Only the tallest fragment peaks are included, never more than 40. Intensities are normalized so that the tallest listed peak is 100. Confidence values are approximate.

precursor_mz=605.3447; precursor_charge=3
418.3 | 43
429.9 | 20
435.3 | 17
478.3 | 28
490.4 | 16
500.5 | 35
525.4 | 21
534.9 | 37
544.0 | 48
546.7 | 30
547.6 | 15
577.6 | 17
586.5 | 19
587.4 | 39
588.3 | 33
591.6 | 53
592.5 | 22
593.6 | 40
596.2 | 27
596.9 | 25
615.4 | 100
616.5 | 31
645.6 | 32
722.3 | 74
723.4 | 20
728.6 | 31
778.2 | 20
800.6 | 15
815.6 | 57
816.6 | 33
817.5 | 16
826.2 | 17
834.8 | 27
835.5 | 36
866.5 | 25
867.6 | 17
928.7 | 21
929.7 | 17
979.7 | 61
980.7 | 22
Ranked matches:
#1 TNM(+15.99)KPNAILSLGAQVLK | 90%
Modifications: oxidation on M3 | Formula: C79H140N22O24S | Matched intensity: 32% | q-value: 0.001 | Measured neutral mass: 1813.012 Da | Order taken from the database: T1-I8, G12-V15
Ion assignments:
615.4 y6
815.6 y8
544.0 b10++
500.5 b9++
816.6 y8 13C
616.5 y6 13C
728.6 y7 or b14++
834.8 b16++
928.7 y9
778.2 b15++

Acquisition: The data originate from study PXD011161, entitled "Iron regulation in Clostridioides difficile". Sample source (organism): Clostridioides difficile 050-P50-2011. The sample: material: cells (cytoplasmic proteome); genotype: wild type; treatment: high iron; dose: 15 µM iron; time: exponential growth phase; medium: Clostridium difficile minimal medium (CDMM). The peptides result from digestion with trypsin. For these measurements the instrument was LTQ Orbitrap Elite and fragmentation was done by CID. Low-resolution MS/MS; allow 0.5 m/z on fragment masses.